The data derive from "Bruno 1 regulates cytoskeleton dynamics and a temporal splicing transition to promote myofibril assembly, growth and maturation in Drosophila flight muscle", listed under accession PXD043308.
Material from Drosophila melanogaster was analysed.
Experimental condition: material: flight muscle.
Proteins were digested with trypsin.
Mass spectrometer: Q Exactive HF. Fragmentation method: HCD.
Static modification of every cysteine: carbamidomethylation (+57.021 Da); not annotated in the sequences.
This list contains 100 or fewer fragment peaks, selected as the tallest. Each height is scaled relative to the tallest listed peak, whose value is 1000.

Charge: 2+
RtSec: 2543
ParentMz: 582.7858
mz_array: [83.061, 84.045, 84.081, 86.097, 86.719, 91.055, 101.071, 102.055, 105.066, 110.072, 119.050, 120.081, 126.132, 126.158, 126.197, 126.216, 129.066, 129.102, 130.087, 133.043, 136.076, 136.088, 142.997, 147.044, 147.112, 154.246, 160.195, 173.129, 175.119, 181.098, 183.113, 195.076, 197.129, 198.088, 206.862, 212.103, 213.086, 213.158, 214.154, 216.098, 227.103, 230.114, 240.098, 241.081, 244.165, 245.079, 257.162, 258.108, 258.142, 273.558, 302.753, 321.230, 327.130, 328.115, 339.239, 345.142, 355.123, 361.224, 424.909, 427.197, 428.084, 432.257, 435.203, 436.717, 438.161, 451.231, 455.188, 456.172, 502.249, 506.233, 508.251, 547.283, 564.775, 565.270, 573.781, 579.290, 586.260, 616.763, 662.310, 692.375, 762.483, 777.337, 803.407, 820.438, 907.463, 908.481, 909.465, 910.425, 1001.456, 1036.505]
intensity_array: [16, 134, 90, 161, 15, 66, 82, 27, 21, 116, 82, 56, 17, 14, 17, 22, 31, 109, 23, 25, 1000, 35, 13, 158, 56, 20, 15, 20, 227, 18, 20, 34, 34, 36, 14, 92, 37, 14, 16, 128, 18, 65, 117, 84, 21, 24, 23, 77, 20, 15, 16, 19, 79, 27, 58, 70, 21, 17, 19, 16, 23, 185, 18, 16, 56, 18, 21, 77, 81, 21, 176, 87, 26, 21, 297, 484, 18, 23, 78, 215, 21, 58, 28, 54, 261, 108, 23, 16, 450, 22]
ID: QESQIAGFER [very strong, 99%]
Molecular formula: C49H77N15O18; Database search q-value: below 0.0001; Neutral mass: 1163.557 Da; Order not shown by the fragments: F8-E9
Peak labels: 84.045 imm. E-H2O; 86.097 imm. L/I; 101.071 a1; 102.055 imm. E; 120.081 imm. F; 175.119 y1; 230.114 a2; 240.098 b2-H2O; 241.081 b2-NH3; 258.108 b2; 327.130 b3-H2O; 328.115 b3-NH3; 345.142 b3; 451.231 y3; 455.188 b4-H2O; 456.172 b4-NH3; 508.251 y4; 573.781 precursor-H2O++; 579.290 y5; 692.375 y6; 803.407 y7-NH3; 820.438 y7; 907.463 y8; 1036.505 y9